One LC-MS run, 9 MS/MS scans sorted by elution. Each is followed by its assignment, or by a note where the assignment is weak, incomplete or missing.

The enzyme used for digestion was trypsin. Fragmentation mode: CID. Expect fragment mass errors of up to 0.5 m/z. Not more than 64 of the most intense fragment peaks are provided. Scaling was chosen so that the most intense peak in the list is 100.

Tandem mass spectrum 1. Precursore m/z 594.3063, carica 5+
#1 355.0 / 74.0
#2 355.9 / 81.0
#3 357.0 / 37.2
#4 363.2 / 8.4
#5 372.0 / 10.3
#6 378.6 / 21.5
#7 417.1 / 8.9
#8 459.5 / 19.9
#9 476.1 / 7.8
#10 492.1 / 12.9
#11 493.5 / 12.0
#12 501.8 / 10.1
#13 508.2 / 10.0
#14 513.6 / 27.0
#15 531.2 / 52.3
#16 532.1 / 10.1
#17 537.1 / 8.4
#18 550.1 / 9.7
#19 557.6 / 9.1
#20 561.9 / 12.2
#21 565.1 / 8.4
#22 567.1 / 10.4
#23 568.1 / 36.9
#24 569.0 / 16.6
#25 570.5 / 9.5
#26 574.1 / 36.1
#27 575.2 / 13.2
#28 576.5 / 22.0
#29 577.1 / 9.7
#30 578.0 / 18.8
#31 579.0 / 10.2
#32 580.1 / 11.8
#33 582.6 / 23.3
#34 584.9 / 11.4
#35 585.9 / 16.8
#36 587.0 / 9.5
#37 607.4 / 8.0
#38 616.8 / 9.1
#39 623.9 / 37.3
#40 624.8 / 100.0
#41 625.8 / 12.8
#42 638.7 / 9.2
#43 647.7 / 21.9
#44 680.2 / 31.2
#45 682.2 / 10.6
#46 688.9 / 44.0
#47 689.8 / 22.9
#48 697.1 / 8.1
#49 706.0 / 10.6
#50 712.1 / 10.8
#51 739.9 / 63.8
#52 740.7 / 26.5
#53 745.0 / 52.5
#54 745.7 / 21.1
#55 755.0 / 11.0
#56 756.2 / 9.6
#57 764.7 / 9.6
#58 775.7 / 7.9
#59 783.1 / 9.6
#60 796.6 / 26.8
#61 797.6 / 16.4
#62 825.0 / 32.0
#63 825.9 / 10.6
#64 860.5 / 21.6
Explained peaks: 576.5 y5+, 745.0 y13++, 739.9 b13++, 796.6 b14++ +L, 574.1 b15+++ or y15+++, 624.8 b11++ or y11++
Leading candidate: KALQEAHQQTLDDLQAEEDKVNTLTK via the M+1 peak (favoured)

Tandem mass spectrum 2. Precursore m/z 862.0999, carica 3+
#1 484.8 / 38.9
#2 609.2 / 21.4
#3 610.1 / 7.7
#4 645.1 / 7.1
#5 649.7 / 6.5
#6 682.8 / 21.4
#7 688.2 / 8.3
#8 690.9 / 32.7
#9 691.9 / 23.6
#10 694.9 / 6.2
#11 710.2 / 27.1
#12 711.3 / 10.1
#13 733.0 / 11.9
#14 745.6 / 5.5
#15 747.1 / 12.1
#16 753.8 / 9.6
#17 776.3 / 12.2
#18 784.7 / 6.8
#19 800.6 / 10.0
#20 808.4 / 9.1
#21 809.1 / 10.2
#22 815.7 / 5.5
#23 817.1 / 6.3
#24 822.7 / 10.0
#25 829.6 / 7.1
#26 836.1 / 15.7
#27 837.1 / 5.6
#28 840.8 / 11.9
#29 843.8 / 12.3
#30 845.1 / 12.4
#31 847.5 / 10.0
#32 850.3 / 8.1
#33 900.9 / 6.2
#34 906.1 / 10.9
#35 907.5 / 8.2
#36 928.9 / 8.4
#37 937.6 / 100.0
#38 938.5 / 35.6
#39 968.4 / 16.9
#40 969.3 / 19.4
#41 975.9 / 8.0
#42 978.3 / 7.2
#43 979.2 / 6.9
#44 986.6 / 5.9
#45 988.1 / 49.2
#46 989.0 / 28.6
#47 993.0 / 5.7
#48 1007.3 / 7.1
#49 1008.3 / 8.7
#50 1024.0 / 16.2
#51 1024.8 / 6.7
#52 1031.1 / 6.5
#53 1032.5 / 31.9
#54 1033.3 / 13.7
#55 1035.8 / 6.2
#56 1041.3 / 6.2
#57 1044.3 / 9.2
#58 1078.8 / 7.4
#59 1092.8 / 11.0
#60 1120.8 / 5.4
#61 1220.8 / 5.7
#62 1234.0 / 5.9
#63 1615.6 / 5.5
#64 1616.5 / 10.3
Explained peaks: 968.4 y9+, 484.8 y9++, 733.0 y14++, 776.3 y15++ +S, 840.8 y16++ +Q, 937.6 y18++ +PP, 988.1 y19++ +T, 609.2 b6+, 710.2 b7+ +T, 1032.5 b10+ +PPQ, 1615.6 b16+, 808.4 b16++, 1120.8 b22++, 610.1 b6+ M+1, 711.3 b7+ M+1
Leading candidate: DSPPLVTPPQSPPSSQPPAMTQAPR via the M+1 peak (favoured)

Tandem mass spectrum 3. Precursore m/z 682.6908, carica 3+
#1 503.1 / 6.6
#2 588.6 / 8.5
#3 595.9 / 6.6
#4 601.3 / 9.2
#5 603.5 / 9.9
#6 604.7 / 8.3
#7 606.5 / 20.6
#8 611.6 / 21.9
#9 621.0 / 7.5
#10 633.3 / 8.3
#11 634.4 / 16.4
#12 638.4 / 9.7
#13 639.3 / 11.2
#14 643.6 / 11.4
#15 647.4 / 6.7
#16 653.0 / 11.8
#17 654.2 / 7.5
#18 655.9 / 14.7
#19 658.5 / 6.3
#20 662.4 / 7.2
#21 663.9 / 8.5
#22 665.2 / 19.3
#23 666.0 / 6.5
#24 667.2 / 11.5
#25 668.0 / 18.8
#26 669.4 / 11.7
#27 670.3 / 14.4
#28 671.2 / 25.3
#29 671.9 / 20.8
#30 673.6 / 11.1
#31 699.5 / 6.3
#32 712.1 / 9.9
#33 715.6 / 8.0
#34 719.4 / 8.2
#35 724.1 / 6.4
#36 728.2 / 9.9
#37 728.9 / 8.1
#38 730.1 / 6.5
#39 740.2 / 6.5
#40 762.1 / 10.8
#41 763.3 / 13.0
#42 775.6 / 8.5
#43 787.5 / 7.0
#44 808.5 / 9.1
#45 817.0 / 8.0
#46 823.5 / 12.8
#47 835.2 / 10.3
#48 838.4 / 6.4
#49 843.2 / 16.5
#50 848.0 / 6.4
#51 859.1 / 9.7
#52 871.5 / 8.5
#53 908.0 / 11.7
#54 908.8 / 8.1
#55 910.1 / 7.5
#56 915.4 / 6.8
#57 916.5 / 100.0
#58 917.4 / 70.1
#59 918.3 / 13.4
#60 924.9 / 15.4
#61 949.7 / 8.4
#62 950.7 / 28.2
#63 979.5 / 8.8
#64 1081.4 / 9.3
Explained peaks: 916.5 y8+, 653.0 y12++, 823.5 y16++, 949.7 b19++, 917.4 y8+ M+1
Leading candidate: TEAPAAAKSLTSPLDDTEVK via the M+2 peak (outside chance)

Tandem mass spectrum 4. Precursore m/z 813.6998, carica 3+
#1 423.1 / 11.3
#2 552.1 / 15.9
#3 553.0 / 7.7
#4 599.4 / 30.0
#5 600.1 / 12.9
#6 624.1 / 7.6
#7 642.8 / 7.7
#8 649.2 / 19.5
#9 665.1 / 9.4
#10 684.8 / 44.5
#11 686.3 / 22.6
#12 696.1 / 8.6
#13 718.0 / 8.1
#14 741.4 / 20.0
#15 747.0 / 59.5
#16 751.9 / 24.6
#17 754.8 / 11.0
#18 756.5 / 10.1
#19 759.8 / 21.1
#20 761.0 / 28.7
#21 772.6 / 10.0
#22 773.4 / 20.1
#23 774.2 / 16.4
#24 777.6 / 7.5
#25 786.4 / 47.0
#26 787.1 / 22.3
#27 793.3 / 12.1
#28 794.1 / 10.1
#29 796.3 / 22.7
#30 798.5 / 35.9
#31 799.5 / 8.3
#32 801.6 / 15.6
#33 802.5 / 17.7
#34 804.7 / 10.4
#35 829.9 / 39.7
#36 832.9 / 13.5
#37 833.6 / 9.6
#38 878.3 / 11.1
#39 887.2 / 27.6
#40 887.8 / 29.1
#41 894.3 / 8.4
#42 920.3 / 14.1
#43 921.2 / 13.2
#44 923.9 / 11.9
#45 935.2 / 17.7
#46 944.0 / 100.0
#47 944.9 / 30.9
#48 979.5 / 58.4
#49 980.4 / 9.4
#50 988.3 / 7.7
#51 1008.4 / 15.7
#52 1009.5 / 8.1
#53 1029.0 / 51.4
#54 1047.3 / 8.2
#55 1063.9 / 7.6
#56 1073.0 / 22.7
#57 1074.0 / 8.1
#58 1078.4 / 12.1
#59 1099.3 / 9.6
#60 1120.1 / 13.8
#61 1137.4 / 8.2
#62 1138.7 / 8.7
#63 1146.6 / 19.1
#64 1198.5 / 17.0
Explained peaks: 423.1 y3+ +EFK, 552.1 y4+ +Q[Deamidated], 793.3 y6+ +QI, 894.3 y7+ +T, 759.8 y12++, 1120.1 y19++, 773.4 b9+, 920.3 b10+ +F, 944.0 b18++, 1008.4 b19++ +Q[Deamidated], 1073.0 b20++ +E, 1063.9 b20-H2O++, 1146.6 b21++ or y20-H2O++, 553.0 y4+ M+1
Leading candidate: AGAEGSSNVFSM[Oxidation]FDQTQIQ[Deamidated]EFK via the M+1 peak (favoured)

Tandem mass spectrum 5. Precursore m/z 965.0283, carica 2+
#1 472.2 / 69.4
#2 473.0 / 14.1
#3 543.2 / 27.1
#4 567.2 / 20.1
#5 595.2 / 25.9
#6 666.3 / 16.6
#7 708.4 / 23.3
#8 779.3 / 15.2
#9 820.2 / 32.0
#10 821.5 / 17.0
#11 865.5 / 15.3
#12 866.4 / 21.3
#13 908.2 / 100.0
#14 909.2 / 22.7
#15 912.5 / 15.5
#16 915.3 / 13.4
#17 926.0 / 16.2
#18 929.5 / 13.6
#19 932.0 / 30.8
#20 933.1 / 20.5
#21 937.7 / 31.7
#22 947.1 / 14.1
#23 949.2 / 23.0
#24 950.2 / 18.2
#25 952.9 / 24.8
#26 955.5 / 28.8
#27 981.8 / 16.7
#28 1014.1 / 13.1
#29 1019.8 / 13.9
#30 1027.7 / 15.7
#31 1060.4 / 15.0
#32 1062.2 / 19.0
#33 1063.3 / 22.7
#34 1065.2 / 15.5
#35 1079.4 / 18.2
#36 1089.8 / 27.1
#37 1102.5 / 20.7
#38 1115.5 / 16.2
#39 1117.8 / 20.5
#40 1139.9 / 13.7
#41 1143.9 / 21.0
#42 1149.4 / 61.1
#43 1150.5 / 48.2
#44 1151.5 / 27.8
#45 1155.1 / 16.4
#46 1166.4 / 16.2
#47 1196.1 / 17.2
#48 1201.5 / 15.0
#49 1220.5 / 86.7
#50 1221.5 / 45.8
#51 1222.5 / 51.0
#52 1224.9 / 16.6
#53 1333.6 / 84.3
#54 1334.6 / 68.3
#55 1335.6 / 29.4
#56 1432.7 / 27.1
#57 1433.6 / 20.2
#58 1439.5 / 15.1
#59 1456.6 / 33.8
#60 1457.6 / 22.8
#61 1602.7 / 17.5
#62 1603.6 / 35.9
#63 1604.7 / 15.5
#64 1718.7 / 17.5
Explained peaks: 472.2 y4+, 543.2 y5+ +A, 820.2 y7+ +NY, 949.2 y8+ +E, 1149.4 y10+ +SL, 1220.5 y11+ +A, 1333.6 y12+ +I, 1432.7 y13+ +V, 1602.7 y15+ +GL, 908.2 y17++ +PN[Deamidated], 595.2 b6+, 708.4 b7+ +I, 779.3 b8+ +A, 866.4 b9+ +S, 1222.5 b12+ +LEN, 1456.6 b14+ +YA, 567.2 a6+, 955.5 precursor-H2O++, 473.0 y4+ M+1, 1150.5 y10+ M+1, 1221.5 y11+ M+1, 1334.6 y12+ M+1, 1433.6 y13+ M+1, 1457.6 b14+ M+1
Leading candidate: LPN[Deamidated]GLVIASLENYAPLSR via the M+1 peak (probable)
Modifications: deamidation on N3 | Molecular formula: C87H142N22O27 | Calculated monoisotopic mass: 1927.0415 Da | Residues whose order the peaks leave open: P2-N3, G4-L5, P15-R18

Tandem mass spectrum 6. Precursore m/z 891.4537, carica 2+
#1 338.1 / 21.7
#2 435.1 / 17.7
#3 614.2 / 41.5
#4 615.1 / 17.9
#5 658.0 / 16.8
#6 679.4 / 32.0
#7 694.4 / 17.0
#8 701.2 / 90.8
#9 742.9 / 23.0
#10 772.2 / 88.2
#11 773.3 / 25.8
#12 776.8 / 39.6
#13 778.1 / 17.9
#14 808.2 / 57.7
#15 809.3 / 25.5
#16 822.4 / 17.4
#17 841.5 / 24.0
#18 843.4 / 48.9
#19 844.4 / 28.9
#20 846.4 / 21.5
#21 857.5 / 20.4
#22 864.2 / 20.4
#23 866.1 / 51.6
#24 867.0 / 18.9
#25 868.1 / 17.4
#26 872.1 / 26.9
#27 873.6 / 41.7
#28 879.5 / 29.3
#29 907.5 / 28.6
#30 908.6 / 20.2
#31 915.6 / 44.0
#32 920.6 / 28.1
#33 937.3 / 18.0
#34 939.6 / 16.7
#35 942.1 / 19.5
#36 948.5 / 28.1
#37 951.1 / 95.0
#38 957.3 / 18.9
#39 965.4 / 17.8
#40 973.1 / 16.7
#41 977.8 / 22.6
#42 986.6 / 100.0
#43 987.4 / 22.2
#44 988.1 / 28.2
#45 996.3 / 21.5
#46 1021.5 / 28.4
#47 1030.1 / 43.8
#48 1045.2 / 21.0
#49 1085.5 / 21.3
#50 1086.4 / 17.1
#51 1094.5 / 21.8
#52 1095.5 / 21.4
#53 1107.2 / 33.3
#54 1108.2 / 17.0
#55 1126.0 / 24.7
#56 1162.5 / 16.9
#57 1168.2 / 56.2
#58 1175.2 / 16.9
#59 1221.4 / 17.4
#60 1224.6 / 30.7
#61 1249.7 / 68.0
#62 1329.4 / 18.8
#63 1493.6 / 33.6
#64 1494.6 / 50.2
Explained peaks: 435.1 y3+ +FLR, 679.4 y5+ +ML, 808.2 y6+ +E, 907.5 y7+ +V, 1107.2 y9+ +SL, 1221.4 y10+ +N, 1329.4 b12-NH3+, 1493.6 y13+ or b13+, 809.3 y6+ M+1, 908.6 y7+ M+1, 1108.2 y9+ M+1
Leading candidate: TWGSQNSLVEMLFLR via the M+1 peak (outside chance); TWGSQ[Deamidated]NSLVEMLFLR (outside chance)
Either deamidation, or the instrument picked a heavier isotope.

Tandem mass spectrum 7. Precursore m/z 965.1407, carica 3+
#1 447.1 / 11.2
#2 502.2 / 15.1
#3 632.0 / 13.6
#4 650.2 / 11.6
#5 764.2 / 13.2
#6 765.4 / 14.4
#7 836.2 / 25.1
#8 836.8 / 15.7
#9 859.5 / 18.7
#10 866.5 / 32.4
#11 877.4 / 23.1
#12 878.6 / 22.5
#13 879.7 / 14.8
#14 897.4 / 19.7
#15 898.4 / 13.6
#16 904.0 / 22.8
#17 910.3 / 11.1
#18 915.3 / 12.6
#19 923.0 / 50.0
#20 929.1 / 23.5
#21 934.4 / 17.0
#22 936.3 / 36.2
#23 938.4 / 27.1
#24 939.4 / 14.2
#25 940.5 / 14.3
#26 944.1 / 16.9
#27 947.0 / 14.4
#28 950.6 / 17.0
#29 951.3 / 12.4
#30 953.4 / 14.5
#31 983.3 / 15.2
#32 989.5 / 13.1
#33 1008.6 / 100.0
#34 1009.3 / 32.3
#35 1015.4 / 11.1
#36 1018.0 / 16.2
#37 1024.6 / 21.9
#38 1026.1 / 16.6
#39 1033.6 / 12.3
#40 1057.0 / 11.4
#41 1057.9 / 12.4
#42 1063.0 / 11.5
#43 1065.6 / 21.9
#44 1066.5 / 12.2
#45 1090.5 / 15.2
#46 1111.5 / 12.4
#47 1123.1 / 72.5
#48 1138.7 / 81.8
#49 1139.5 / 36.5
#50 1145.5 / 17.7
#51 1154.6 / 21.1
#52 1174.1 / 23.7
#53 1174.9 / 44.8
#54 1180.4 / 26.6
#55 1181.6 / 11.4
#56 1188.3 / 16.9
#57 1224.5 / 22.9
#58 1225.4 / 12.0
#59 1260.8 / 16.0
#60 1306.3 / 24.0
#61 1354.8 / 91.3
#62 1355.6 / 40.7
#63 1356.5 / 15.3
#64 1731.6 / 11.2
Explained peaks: 866.5 y14++, 923.0 y15++ +L, 1008.6 y17++ +GN, 1138.7 y19++ +FL, 1174.1 y20++ +A, 1224.5 y21++ +T, 1306.3 y22++ +Y, 1354.8 y23++ +P, 936.3 y24+++ +P, 764.2 b7+, 877.4 b8+ +L, 934.4 b9+ +G, 1139.5 y9-NH3+, 859.5 b8-H2O+
Leading candidate: SPPYTAFLGNLPYDVTEDSIKDFFR via the M+1 peak (probable)
Modifications: none | Molecular formula: C135H194N30O41 | Calculated monoisotopic mass: 2891.4018 Da | Residues whose order the peaks leave open: P12-R25

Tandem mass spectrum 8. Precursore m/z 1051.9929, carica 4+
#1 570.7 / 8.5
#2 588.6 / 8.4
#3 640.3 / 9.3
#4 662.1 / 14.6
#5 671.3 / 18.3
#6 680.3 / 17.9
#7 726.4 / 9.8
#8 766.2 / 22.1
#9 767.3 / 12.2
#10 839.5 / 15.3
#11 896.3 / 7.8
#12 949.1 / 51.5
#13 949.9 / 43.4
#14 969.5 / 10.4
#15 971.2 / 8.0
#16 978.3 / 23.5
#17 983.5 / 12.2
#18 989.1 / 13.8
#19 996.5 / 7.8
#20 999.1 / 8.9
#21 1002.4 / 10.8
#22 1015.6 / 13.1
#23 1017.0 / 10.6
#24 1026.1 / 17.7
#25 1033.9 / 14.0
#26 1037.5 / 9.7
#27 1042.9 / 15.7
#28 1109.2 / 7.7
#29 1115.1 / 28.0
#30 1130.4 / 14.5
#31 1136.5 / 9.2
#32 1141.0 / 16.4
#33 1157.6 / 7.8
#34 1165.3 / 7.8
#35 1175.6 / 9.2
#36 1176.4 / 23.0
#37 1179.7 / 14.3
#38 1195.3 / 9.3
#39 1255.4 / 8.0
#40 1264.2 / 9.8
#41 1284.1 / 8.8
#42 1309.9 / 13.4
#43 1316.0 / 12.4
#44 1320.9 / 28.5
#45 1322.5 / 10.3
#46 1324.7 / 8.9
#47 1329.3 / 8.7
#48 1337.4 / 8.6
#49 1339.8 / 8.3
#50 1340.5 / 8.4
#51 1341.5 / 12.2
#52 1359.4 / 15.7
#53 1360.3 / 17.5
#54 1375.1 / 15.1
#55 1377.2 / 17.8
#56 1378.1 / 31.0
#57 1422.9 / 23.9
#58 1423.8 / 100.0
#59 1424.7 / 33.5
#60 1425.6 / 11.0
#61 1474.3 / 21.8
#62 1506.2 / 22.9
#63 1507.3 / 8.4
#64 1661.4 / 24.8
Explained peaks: 766.2 y7+, 726.4 y13++, 839.5 y15++ +LL, 896.3 y16++ +L, 989.1 y17++ +W, 1175.6 y20++ +C[Carbamidomethyl]IV, 1341.5 b11+, 671.3 b11++, 1115.1 b18++, 1378.1 b22++, 1506.2 b24++ +KE, 1423.8 y24-H2O++, 1255.4 b20-H2O++, 1176.4 b29+++ or y11-H2O+, 767.3 y7+ M+1
Leading candidate: YWTYHGSFTTPPC[Carbamidomethyl]EEC[Carbamidomethyl]IVWLLLKEPMTVSSDQMAK (probable)
Modifications: carbamidomethylation on C13 and carbamidomethylation on C16 | Molecular formula: C190H282N44O56S4 | Calculated monoisotopic mass: 4203.9454 Da | Residues whose order the peaks leave open: Y1-P11, P12-E15, C16-V18, K23-E24, P25-V28, S29-K35

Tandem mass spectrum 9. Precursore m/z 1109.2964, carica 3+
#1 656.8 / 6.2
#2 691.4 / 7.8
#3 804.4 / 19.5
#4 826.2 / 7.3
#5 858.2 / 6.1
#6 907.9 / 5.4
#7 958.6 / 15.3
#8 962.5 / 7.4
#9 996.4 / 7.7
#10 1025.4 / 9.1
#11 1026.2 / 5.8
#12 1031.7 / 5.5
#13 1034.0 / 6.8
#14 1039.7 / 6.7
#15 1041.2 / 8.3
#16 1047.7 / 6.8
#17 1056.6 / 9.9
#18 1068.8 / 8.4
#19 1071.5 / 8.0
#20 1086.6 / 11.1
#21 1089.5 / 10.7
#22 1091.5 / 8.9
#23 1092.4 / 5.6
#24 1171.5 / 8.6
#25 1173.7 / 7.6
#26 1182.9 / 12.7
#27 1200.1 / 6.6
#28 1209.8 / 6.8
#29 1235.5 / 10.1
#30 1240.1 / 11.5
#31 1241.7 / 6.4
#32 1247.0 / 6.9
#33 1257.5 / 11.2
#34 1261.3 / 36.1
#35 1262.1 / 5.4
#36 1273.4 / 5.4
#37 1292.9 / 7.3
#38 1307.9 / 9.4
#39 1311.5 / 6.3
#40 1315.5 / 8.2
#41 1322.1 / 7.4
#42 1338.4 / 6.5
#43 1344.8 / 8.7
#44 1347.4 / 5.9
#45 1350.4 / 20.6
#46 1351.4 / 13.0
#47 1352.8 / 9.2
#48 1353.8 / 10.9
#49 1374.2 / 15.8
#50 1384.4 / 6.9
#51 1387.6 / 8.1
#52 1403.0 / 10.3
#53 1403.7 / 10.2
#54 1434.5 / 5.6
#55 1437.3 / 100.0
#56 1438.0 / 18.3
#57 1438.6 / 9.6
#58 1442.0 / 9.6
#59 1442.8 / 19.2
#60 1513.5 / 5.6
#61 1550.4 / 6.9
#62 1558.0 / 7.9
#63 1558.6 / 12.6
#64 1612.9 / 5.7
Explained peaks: 1171.5 y10+, 1261.3 y24++, 1403.0 y27++ +VAI, 1558.0 y30++ +PNV, 1071.5 y31+++ +P, 691.4 b7+, 804.4 b8+ +I, 1068.8 b22-H2O++
Leading candidate: LPPNVVAIPDVVQAATGADILVFVVPHQFIGK via the M+1 peak (uncertain)